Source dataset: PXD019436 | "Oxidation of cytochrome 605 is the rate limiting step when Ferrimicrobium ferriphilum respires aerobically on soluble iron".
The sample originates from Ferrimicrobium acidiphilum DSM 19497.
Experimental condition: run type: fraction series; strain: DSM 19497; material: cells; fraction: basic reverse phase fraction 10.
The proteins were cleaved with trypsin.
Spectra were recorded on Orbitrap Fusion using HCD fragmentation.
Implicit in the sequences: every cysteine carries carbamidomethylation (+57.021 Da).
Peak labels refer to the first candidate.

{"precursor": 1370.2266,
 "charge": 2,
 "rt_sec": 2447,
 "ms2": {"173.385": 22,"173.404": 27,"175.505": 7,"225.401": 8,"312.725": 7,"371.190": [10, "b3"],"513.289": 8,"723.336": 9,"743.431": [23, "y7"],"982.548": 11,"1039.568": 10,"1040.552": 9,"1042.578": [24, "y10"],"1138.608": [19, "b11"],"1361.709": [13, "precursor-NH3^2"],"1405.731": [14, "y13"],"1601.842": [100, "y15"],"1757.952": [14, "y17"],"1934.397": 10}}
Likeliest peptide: QLEILGEQAGVPVFSEPTTPVEVATK - 0.60 or other - 0.40
Observed mass: 2738.439 Da